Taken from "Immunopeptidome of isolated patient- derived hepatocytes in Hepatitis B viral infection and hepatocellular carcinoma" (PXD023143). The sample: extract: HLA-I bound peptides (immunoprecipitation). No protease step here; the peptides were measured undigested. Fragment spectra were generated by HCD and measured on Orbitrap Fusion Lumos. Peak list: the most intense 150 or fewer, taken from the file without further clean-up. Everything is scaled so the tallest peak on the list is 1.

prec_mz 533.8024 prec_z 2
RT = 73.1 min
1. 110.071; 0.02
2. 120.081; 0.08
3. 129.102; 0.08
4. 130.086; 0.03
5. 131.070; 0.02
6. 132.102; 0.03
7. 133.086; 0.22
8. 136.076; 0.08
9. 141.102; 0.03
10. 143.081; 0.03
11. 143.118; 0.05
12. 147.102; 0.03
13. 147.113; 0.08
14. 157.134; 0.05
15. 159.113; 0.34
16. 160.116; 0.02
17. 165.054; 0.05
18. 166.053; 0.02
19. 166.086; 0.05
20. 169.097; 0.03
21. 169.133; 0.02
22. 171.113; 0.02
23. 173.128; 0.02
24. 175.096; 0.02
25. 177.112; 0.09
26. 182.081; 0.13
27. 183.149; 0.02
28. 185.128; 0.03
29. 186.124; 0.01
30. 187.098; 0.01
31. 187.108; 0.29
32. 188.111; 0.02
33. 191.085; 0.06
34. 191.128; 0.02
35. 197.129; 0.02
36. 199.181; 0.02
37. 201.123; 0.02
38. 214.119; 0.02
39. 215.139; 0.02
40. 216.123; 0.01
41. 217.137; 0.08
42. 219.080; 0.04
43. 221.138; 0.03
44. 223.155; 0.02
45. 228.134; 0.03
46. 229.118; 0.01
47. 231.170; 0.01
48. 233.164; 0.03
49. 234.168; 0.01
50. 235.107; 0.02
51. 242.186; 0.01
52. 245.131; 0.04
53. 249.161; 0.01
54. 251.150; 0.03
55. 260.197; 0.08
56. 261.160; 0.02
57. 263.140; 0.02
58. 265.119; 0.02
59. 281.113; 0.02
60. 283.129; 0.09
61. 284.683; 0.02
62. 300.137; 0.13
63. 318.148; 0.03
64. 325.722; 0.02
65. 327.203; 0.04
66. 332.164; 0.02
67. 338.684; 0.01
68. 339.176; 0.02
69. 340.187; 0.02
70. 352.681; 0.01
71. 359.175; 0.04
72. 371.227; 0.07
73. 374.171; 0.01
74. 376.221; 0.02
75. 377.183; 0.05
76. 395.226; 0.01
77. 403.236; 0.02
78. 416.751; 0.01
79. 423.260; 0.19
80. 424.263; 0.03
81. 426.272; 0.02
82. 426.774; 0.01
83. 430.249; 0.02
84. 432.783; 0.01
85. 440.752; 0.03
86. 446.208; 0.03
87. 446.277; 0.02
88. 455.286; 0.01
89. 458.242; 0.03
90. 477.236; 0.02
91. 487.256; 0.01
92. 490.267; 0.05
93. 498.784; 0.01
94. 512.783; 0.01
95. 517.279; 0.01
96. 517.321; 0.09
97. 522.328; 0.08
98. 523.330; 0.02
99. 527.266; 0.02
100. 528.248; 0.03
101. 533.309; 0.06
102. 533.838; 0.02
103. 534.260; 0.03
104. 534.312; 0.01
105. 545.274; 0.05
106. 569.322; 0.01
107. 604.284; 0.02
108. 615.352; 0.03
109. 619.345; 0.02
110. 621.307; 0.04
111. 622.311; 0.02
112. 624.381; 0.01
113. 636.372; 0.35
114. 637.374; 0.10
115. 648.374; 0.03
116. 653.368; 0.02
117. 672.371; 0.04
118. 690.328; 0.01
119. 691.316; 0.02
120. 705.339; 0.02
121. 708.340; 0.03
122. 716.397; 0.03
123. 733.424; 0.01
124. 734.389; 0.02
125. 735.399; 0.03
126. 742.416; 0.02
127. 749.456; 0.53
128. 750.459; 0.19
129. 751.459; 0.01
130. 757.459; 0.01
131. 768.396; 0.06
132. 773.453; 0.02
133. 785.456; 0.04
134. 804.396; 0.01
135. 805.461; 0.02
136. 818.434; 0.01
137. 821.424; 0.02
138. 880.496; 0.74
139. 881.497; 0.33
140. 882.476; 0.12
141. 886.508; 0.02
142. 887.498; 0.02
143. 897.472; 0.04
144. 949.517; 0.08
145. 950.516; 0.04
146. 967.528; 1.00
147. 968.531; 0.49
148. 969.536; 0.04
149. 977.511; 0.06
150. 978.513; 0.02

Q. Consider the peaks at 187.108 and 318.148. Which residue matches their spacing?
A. A difference of 131.040 is observed; it matches methionine (M), residue mass 131.040.

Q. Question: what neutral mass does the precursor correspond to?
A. Neutral mass: 1065.590 Da; formula: (m/z − 1.00728) × 2.

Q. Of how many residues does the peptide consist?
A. 9 residues in total.

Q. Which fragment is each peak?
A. {"129.102": "y1-H2O", "130.086": "y1-NH3", "136.076": "immonium Y", "147.113": "y1", "159.113": "a2", "160.116": "a2 13C", "169.097": "b2-H2O", "186.124": "int. NV-CO", "187.108": "b2", "188.111": "b2 13C", "191.085": "int. SM-CO", "214.119": "int. NV", "217.137": "int. ML-CO", "219.080": "int. SM", "228.134": "int. LN", "242.186": "y2-H2O", "245.131": "int. ML", "260.197": "y2", "263.140": "int. VY", "300.137": "b3-H2O", "318.148": "b3", "327.203": "int. LNV", "332.164": "int. SML", "359.175": "int. MLN", "376.221": "int. VYL", "377.183": "int. NVY", "423.260": "y3", "424.263": "y3 13C", "440.752": "y7++", "446.208": "int. SMLN", "458.242": "int. MLNV", "490.267": "int. LNVY", "517.279": "a5", "522.328": "y4", "523.330": "y4 13C", "527.266": "b5-H2O", "528.248": "b5-NH3", "545.274": "b5", "619.345": "y5-NH3", "636.372": "y5", "637.374": "y5 13C", "749.456": "y6", "750.459": "y6 13C", "751.459": "y6 13C2", "880.496": "y7", "881.497": "y7 13C", "949.517": "y8-H2O", "950.516": "y8-H2O 13C", "967.528": "y8", "968.531": "y8 13C", "969.536": "y8 13C2"}

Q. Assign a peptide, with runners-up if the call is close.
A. VSMLNVYLK
Assignment confidence: very high

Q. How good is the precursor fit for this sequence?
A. Computed m/z 533.8019, giving +0.9 ppm error.

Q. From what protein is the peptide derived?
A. Cytochrome c oxidase subunit 6A1, mitochondrial (COX6A1, P12074), residues 52 to 60.